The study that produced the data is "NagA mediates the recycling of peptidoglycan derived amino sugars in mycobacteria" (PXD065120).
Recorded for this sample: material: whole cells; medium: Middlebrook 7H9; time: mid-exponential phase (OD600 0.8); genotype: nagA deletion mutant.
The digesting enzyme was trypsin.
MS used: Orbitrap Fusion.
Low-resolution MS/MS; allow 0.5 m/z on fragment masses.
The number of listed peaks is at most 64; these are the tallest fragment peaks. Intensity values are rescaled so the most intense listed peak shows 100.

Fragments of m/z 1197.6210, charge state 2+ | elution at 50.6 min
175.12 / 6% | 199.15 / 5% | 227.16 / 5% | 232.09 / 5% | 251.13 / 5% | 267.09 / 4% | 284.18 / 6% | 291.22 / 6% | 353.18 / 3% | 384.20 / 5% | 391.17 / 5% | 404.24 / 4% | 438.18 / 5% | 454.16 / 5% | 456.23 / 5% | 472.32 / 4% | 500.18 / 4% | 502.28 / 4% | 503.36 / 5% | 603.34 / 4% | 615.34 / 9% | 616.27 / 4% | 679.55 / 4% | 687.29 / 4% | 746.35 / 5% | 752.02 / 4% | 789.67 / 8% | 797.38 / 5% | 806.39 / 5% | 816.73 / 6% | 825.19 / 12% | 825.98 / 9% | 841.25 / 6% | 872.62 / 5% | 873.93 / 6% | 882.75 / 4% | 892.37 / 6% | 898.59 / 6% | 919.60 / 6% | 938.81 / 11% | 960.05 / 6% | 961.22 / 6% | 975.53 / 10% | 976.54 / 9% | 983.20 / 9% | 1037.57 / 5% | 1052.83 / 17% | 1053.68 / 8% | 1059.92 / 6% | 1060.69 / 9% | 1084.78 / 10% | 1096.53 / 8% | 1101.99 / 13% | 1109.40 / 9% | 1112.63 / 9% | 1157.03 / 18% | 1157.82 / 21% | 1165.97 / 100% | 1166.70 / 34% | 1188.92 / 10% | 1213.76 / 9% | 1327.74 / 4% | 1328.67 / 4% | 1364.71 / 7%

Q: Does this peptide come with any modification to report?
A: Yes, it carries oxidation on M4.

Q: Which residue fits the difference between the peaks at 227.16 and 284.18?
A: They sit 57.02 apart, and that matches glycine (G) (residue mass 57.02).

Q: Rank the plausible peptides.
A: LLGM[Oxidation]SLDAGGHLTHGFRPNISGK
Conf.: secure, 99%
Other contenders: -

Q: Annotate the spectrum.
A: a(2) 199.15, b(2) 227.16, b(3) 284.18, y(3) 291.22, y(4) 404.24, a(6) 603.34, y(6) 615.34, y(6) M+1 616.27, b(7) 746.35, y(16)++ 825.19, y(18)++ or b(18)++ 938.81, y(9) 975.53, b(20)++ 1052.83, y(21)++ 1084.78, y(10) 1112.63, parent-H2O++ 1188.92, y(11) 1213.76

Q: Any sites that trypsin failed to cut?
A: None present.